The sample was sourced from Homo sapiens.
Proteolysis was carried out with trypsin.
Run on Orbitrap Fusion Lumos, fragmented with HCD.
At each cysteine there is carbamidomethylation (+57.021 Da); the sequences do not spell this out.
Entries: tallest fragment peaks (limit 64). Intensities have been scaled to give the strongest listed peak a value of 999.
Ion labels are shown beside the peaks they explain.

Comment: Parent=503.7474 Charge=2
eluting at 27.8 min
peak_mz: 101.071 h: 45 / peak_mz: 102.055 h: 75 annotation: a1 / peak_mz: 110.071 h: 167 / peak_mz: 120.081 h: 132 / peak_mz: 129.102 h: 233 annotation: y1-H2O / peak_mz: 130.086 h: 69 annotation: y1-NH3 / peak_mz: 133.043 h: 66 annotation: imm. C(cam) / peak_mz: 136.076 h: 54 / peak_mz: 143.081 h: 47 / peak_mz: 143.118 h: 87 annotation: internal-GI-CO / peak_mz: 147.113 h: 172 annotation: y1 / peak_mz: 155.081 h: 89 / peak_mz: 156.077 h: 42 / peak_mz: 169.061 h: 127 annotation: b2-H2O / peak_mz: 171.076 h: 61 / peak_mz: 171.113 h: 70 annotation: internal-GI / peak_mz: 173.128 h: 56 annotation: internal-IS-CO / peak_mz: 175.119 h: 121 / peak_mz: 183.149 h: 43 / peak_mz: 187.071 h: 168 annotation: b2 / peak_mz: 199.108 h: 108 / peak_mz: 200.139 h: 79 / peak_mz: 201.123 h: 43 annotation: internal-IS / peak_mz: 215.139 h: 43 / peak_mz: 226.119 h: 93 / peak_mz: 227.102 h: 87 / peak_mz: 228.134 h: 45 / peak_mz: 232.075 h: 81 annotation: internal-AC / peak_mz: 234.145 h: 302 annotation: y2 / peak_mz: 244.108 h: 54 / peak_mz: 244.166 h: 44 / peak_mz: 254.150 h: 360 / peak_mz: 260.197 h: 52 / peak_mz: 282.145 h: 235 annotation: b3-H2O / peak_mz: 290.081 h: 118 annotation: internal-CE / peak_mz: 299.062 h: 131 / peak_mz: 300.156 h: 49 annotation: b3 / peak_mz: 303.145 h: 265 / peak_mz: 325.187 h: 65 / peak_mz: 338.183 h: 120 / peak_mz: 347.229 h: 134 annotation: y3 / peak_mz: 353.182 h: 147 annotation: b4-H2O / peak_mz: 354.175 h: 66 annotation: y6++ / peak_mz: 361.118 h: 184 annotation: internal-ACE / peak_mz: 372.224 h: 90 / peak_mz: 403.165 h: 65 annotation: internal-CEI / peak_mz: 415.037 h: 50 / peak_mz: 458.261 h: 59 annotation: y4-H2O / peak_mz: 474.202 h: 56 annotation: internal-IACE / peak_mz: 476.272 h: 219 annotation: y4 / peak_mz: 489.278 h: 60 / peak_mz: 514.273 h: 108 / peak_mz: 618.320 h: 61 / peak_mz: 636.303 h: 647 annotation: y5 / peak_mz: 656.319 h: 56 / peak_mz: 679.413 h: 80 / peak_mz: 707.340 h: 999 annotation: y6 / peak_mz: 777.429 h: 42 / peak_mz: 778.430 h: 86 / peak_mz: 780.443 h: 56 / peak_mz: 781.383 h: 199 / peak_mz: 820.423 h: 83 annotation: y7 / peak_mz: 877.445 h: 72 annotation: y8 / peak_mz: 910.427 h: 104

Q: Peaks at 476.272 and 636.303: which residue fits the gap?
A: The interval measures 160.031 and matches cysteine (C) with carbamidomethylation, residue mass 160.031.

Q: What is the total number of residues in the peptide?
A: 9 residues long.

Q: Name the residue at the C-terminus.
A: K = lysine.

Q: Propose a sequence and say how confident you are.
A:
  EGIACEISK (99%)

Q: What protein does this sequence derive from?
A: Complement component C9 (C9, P02748), residues 535 to 543.